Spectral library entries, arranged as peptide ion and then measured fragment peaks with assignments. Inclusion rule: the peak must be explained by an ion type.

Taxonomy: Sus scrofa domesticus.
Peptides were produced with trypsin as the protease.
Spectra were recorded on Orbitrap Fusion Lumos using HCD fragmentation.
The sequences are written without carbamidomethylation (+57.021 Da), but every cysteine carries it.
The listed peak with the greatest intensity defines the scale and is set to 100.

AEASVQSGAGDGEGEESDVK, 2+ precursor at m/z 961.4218
[147.113, 5] <y1>
[159.113, 5] <int. SV-28>
[173.093, 5] <a2>
[187.108, 4] <int. SV>
[201.088, 38] <b2>
[228.135, 5] <int. VQ>
[246.183, 15] <y2>
[272.125, 27] <b3>
[315.168, 7] <int. SVQ>
[331.163, 5] <a4>
[341.146, 28] <b4-18>
[359.157, 33] <b4>
[361.210, 6] <y3>
[430.233, 7] <y4-18>
[440.215, 31] <b5-18>
[448.243, 19] <y4>
[458.227, 6] <b5>
[568.274, 5] <b6-18>
[577.285, 8] <y5>
[586.285, 5] <b6>
[655.305, 6] <b7-18>
[723.803, 6] <y15-18^2>
[763.349, 33] <y7>
[783.360, 5] <b9-18>
[949.415, 60] <y9>
[1064.447, 12] <y10>
[1121.465, 75] <y11>
[1192.504, 22] <y12>
[1249.520, 77] <y13>
[1336.555, 100] <y14>
[1446.615, 8] <y15-18>
[1447.585, 49] <y15-17>
[1448.591, 51] <y15-17+i>
[1464.616, 38] <y15>
[1563.695, 14] <y16>
P(correct): 99%

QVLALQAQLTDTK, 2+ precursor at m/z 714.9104
[129.103, 10] <y1-18>
[147.113, 12] <y1>
[157.134, 9] <int. LA-28>
[185.129, 15] <int. LA>
[187.145, 45] <int. LT-28>
[200.140, 76] <a2>
[210.125, 23] <b2-18>
[211.109, 4] <b2-17>
[215.140, 16] <int. LT>
[228.135, 48] <b2>
[242.151, 4] <int. LQ>
[248.161, 34] <y2>
[313.188, 13] <int. ALQ>
[323.209, 16] <b3-18>
[324.193, 47] <b3-17>
[341.219, 27] <b3>
[363.189, 17] <y3>
[394.247, 14] <b4-18>
[395.230, 45] <b4-17>
[412.257, 19] <b4>
[464.236, 25] <y4>
[508.315, 13] <b5-17>
[577.324, 21] <y5>
[688.353, 4] <y6-17>
[705.383, 24] <y6>
[705.905, 60] <parent-18^2>
[706.406, 72] <parent-18^2+i>
[776.418, 72] <y7>
[834.492, 5] <b8-18>
[886.465, 15] <y8-18>
[887.450, 26] <y8-17>
[904.476, 77] <y8>
[1017.561, 74] <y9>
[1088.599, 77] <y10>
[1163.646, 17] <b11-18>
[1201.682, 100] <y11>
P(correct): 99%

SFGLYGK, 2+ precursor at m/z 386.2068
[120.081, 28] <Imm-F>
[129.103, 16] <y1-18>
[130.087, 6] <y1-17>
[136.076, 21] <Imm-Y>
[143.119, 10] <int. GL-28>
[147.113, 18] <y1>
[171.113, 3] <int. GL>
[186.124, 5] <y2-18>
[204.135, 31] <y2>
[205.098, 1] <int. FG>
[207.114, 100] <a2>
[221.093, 1] <int. YG>
[235.108, 7] <b2>
[292.130, 4] <b3>
[334.177, 3] <y6-17^2>
[367.199, 32] <y3>
[391.198, 3] <int. GLYG>
[480.282, 5] <y4>
[537.305, 49] <y5>
[684.375, 4] <y6>
P(correct): 99%